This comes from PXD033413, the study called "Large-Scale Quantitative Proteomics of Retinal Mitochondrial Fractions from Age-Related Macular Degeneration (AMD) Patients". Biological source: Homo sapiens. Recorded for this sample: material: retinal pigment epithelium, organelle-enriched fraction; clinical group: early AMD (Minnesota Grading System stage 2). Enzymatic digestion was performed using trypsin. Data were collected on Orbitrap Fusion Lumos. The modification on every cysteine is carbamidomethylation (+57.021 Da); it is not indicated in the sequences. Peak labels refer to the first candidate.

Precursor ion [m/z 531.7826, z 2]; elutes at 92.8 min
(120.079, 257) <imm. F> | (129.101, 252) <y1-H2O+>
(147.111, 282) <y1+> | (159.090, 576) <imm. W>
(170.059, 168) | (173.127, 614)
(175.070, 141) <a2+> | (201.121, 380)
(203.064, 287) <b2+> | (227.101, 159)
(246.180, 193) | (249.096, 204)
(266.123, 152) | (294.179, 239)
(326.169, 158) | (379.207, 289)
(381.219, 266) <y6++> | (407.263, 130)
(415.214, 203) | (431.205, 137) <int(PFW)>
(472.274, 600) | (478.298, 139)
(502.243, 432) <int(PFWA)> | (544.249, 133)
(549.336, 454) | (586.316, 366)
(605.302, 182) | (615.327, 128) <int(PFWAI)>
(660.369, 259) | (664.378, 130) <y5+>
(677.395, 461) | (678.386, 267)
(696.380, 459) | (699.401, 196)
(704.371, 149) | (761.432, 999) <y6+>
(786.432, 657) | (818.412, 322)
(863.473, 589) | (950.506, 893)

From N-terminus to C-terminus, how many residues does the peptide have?
Residue count: 9.

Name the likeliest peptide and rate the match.
  SDVPFWAIK (very strong, 98%)
Looks chimeric with: ISWQAAIFK (2+, m/z 532.30): b2+ 201.121, y2+ 294.179, y3+ 407.263, y4+ 478.298, y5+ 549.336, y6+ 677.395, y7+ 863.473, y8+ 950.506